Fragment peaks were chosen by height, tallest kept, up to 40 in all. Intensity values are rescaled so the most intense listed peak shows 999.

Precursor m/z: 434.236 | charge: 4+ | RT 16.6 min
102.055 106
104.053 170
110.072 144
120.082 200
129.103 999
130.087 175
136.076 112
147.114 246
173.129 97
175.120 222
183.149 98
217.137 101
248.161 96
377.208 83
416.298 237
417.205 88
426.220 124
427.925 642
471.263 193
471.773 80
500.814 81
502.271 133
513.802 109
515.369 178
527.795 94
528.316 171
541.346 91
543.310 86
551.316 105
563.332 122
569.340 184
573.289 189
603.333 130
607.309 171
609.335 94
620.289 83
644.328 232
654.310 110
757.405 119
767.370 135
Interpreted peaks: 102.055 [Imm-E]; 120.082 [Imm-F]; 175.120 [y1]; 416.298 [y3]; 502.271 [y12³⁺]; 528.316 [y4-NH3]
Sequences that fit:
#1 QTPLTKEEFDEIKR - 0.45
Observed mass: 1732.915 Da

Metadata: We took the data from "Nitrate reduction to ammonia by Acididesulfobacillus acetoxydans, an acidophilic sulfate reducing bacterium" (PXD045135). The sample was sourced from Acididesulfobacillus acetoxydans. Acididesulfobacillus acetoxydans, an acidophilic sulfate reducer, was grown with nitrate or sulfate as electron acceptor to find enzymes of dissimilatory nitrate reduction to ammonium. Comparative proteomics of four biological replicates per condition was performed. Conditions of this sample: strain: DSM 29876; material: cells; medium: anoxic basal medium with glycerol and yeast extract; time: mid-exponential phase; treatment: nitrate as electron acceptor (20 mM nitrate). The protein sample was treated with trypsin for digestion. MS2 spectra: HCD, acquired on Orbitrap Exploris 480.